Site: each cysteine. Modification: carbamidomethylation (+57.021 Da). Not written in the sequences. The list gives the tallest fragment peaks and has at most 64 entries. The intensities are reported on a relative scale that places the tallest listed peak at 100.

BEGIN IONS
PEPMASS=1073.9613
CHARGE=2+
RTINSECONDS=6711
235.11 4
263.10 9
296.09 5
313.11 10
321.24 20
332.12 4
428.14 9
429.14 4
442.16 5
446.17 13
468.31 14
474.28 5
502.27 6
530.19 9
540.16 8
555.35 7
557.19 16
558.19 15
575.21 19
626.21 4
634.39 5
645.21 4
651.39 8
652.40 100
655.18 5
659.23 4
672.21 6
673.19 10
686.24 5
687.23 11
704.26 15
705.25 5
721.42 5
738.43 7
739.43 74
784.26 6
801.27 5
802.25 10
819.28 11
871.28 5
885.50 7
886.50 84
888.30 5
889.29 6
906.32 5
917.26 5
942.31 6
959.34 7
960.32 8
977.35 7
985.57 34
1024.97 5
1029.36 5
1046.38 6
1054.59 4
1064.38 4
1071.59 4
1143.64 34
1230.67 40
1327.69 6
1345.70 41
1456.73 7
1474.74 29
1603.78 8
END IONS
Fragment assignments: 235.11 (a2), 263.10 (b2), 321.24 (y3), 332.12 (b3-H3PO4), 446.17 (b4-H3PO4), 468.31 (y4), 502.27 (internal PSFGL), 555.35 (y5), 575.21 (b5-H3PO4), 634.39 (y6-H2O), 652.40 (y6), 655.18 (b5-H2O), 673.19 (b5), 704.26 (b6-H3PO4), 721.42 (y7-H2O), 739.43 (y7), 819.28 (b7-H3PO4), 886.50 (y8), 906.32 (b8-H3PO4), 917.26 (b7), 977.35 (b9-H3PO4), 985.57 (y9), 1024.97 (parent-H3PO4^2), 1054.59 (y10-H2O), 1064.38 (b10-H3PO4), 1143.64 (y11), 1230.67 (y12), 1327.69 (y13-H2O), 1345.70 (y13), 1456.73 (y14-H2O), 1474.74 (y14), 1603.78 (y15)
Proposed peptide: FDS(+79.97)NEEDSASVFSPSFGLK(+4.03) (prob. 0.99)
Precursor error: -0.1 ppm
Explained intensity: 74%
Bond coverage: 13 of 18
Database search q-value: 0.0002
Organism: Homo sapiens
Observed mass: 2145.908 Da
Stretches of unproven order: F1-D2, S3-N4, A9-S10, G17-K19

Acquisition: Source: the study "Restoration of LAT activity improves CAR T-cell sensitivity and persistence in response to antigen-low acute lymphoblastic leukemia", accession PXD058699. Sample: Homo sapiens. Peptides were generated by digestion with trypsin. Fragmentation by HCD; spectra measured on Q Exactive HF-X.